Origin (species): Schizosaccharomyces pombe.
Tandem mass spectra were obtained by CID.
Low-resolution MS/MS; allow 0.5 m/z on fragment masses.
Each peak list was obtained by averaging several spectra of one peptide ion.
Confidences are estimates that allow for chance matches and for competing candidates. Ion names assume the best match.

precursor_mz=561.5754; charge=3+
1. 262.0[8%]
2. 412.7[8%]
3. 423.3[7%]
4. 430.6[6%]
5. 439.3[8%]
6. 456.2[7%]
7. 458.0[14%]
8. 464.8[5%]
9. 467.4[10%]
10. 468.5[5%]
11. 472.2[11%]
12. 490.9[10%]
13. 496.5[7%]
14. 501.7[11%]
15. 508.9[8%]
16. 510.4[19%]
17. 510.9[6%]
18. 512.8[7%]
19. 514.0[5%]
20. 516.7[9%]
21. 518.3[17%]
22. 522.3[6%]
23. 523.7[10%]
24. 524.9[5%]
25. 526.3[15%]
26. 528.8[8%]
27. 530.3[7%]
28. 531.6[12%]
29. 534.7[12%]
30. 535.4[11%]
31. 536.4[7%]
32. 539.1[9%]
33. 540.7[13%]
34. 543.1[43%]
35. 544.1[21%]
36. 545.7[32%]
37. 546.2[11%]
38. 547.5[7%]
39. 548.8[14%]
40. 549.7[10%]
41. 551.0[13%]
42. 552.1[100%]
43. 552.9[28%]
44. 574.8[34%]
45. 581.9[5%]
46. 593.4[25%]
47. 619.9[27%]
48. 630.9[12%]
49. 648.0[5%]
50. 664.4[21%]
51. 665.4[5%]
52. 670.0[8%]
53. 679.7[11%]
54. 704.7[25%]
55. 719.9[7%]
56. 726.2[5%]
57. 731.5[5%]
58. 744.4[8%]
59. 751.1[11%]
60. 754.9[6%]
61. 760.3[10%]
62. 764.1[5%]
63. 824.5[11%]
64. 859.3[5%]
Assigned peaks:
423.3 → y3 +M(ox)TR
593.4 → y5 +GL
664.4 → y6 +A
824.5 → y7 +C(cam)
412.7 → y7++
731.5 → b6
859.3 → b7 +Q
510.4 → b8++ +C(cam)
545.7 → b9++ +A
630.9 → b11++ +GL
704.7 → b12++ +M(ox)
754.9 → b13++ +T
518.3 → y4-H2O
665.4 → y6 13C
Sequence: DHM(ox)LM(ox)AQC(cam)AGLM(ox)TR
Probability: 0.99
Explained intensity: 24%
Backbone bonds with an ion: 7 of 13
Stretches of unproven order: D1-A6, G10-L11